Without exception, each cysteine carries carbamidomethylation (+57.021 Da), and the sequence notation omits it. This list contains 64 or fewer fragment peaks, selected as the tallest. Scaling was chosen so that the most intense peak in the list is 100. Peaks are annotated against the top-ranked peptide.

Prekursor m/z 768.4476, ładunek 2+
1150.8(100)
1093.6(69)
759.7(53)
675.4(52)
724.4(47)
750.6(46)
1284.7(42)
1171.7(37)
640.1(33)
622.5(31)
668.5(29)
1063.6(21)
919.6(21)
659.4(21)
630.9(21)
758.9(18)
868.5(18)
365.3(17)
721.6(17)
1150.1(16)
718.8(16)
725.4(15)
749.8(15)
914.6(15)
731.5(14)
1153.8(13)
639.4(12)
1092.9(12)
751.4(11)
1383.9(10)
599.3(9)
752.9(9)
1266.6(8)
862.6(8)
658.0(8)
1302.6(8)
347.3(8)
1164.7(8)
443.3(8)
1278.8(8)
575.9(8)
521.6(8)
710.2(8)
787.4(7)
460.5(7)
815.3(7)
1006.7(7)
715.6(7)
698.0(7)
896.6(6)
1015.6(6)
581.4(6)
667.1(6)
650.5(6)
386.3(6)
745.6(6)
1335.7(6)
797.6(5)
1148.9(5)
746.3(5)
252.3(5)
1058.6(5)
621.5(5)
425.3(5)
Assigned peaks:
- y2 +VK(+6.02), 252.3
- y3 +I, 365.3
- y5 +GV, 521.6
- y6 +T, 622.5
- y7 +V, 721.6
- y8 +F, 868.5
- y10 +PQ, 1093.6
- y11 +G, 1150.8
- y11^2, 575.9
- y12 +Q, 1278.8
- y12^2, 640.1
- y13^2 +A, 675.4
- b4, 386.3
- b5 +G, 443.3
- b7 +PQ, 668.5
- b8 +F, 815.3
- b9 +V, 914.6
- b10 +T, 1015.6
- b12 +GV, 1171.7
- b13 +I, 1284.7
- b14 +V, 1383.9
- y3-18, 347.3
- y12-18^2, 630.9
- y14-18^2, 710.2
- b5-18, 425.3
- b7-18, 650.5
- b8-18, 797.6
- b9-18, 896.6
- b12-18, 1153.8
- a8, 787.4
- precursor-18^2, 759.7
Interpretation: VSAQGPQFVTGVIVK(+6.02)
Assignment confidence: 99%
Mods: a heavy SILAC label on K15 | Formula: C64[13C]6H116N18O20 | Monoisotopic mass: 1534.8815 Da | From protein: La-related protein 7 (Larp7, Q05CL8) | Position in protein: 432-446 | Observed mass: 1534.881 Da | Residues whose order the peaks leave open: V1-S2, P6-Q7, G11-V12

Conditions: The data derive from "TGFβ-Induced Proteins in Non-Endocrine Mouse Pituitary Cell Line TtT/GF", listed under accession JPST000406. Sample: Mus musculus. Experimental condition: strain: TtT/GF; material: cultured cells; silac mix: vehicle (light) and SB431542 TGFβ receptor I inhibitor (heavy); fraction: fraction 13. Digestion of the proteins employed trypsin. Acquired on LTQ Orbitrap. Low-resolution MS/MS; allow 0.5 m/z on fragment masses.